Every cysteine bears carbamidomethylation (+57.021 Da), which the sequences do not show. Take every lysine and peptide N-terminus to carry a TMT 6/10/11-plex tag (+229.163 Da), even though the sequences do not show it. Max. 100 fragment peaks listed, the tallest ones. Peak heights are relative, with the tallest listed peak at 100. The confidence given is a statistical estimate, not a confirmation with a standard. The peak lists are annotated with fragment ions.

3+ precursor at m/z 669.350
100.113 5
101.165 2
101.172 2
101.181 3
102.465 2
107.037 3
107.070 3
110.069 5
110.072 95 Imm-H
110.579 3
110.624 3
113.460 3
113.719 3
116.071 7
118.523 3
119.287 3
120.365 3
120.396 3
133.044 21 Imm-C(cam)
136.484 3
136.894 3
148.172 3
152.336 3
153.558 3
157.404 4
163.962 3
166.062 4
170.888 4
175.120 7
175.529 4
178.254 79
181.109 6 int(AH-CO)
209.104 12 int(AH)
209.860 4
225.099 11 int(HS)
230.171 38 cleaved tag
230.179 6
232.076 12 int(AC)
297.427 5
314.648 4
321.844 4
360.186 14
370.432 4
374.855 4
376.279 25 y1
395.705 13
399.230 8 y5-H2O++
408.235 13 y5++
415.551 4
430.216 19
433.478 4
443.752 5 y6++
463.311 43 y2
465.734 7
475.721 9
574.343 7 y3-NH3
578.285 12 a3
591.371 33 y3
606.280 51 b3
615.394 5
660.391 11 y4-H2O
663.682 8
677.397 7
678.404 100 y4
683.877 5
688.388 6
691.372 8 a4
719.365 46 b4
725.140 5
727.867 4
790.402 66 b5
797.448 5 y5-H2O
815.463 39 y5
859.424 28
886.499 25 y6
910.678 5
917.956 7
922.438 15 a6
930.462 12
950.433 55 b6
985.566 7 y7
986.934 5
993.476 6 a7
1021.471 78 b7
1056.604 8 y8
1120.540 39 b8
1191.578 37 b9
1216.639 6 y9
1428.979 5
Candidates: {"SCELACAVAHSQSK": "99%"}
Calculated mass: 2005.0127 Da | Share of listed intensity explained: 71% | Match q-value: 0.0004 | Protein match: 4Fe-4S ferredoxin iron-sulfur binding domain protein (Dhaf_0881, B8FX58) | Species: Desulfitobacterium hafniense | Observed mass: 2005.028 Da

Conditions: Species sampled: Desulfitobacterium hafniense DCB-2. Sample conditions: strain: DCB-2; material: cells; extract: OFF-Gel peptide fraction; fraction: 09. The peptides come from proteins digested with trypsin. Peptides were fragmented with HCD and the spectra were recorded on Orbitrap Fusion Lumos.